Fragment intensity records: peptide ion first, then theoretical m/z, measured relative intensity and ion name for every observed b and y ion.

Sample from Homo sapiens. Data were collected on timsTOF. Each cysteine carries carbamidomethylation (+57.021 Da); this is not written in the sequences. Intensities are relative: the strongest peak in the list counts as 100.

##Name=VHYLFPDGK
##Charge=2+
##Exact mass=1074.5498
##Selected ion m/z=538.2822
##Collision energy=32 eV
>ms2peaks
(416.214,78.91) "y4", (513.282,100.00) "b4",
(563.282,36.67) "y5", (676.366,47.78) "y6",
(839.430,71.09) "y7"
END

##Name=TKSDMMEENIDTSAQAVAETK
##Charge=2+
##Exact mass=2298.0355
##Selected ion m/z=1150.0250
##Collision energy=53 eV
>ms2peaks
(248.160,41.19) "y2", (377.203,47.07) "y3",
(432.209,73.54) "b4", (448.240,100.00) "y4",
(547.309,86.28) "y5", (563.249,45.09) "b5",
(618.346,46.07) "y6", (694.290,22.55) "b6",
(746.404,51.95) "y7", (823.332,52.93) "b7",
(952.375,49.02) "b8", (1005.521,74.51) "y10",
(1066.418,48.05) "b9", (1120.548,36.28) "y11",
(1179.502,23.54) "b10", (1294.529,76.46) "b11",
(1347.675,73.54) "y13"
END

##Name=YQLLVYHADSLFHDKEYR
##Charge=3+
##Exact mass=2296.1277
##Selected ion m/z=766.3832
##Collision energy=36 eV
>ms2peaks
(292.129,100.00) "b2", (338.182,68.51) "y2",
(405.213,67.87) "b3", (467.225,33.94) "y3",
(518.297,44.24) "b4", (554.283,87.89) "y8++",
(595.320,49.10) "y4", (597.799,44.85) "y9++",
(617.366,50.93) "b5", (652.338,39.40) "b11++",
(655.312,46.07) "y10++", (690.831,5.45) "y11++",
(710.347,38.79) "y5", (759.360,41.82) "y12++",
(780.429,58.20) "b6", (840.892,78.81) "y13++",
(847.406,40.60) "y6", (890.426,69.68) "y14++",
(946.968,100.00) "y15++", (980.484,12.73) "b16++",
(988.525,12.12) "b8", (994.474,20.61) "y7",
(1003.510,42.43) "y16++", (1103.552,24.85) "b9",
(1303.668,13.33) "b11", (1450.737,5.45) "b12"
END

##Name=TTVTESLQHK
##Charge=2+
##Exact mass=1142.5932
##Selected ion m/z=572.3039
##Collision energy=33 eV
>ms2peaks
(284.172,4.27) "y2", (412.230,4.27) "y3",
(612.346,25.59) "y5", (732.377,12.79) "b7",
(741.389,29.86) "y6", (842.437,100.00) "y7",
(941.505,18.48) "y8"
END

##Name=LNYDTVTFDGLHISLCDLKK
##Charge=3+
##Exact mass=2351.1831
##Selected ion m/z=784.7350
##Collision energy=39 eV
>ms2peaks
(388.292,20.39) "y3", (391.198,100.00) "b3",
(773.408,86.43) "y13++", (823.932,82.52) "y14++",
(863.466,62.16) "y7", (873.466,64.06) "y15++",
(923.990,49.51) "y16++", (976.550,51.46) "y8",
(1063.035,80.57) "y18++", (1113.609,8.74) "y9",
(1283.714,9.71) "y11"
END

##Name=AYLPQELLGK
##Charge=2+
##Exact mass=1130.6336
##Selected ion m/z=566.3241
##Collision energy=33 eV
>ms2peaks
(430.302,28.00) "y4", (559.345,59.52) "y5",
(687.404,29.00) "y6", (784.456,97.02) "y7",
(897.540,100.00) "y8", (1060.604,27.00) "y9"
END

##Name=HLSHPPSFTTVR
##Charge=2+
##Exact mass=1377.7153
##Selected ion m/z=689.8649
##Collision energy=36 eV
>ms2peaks
(338.182,79.10) "b3", (475.241,48.34) "b4",
(623.351,74.71) "y5", (807.436,10.99) "y7",
(904.489,100.00) "y8", (1041.548,72.51) "y9",
(1128.580,39.55) "y10"
END

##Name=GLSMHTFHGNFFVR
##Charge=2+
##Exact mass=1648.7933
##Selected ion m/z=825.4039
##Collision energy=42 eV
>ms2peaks
(258.145,100.00) "b3", (526.244,78.03) "b5",
(627.292,43.95) "b6", (682.367,21.22) "y5",
(739.389,50.00) "y6", (774.360,20.46) "b7",
(876.448,24.24) "y7", (911.419,36.35) "b8",
(968.441,34.08) "b9", (1023.516,28.78) "y8",
(1124.564,51.51) "y9", (1261.623,42.43) "y10"
END

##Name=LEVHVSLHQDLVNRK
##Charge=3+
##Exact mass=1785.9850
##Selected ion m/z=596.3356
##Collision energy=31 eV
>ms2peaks
(342.202,42.11) "b3", (479.261,93.21) "b4",
(505.281,74.41) "y8++", (516.325,43.60) "y4",
(578.330,42.11) "b5", (579.799,71.44) "b10++",
(605.339,100.00) "y10++", (629.409,100.00) "y5",
(654.873,47.36) "y11++", (665.362,78.96) "b6",
(723.402,85.69) "y12++", (744.436,92.48) "y6",
(772.936,42.85) "y13++", (778.446,31.57) "b7",
(837.458,45.87) "y14++", (872.495,28.56) "y7",
(1009.554,82.71) "y8"
END

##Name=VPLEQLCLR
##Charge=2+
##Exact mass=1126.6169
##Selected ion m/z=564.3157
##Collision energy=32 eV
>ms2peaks
(197.128,46.02) "b2", (439.255,25.66) "b4",
(561.318,69.04) "y4", (567.314,11.51) "b5",
(680.398,71.68) "b6", (689.376,100.00) "y5",
(818.419,99.12) "y6", (931.503,69.92) "y7",
(1028.556,35.40) "y8"
END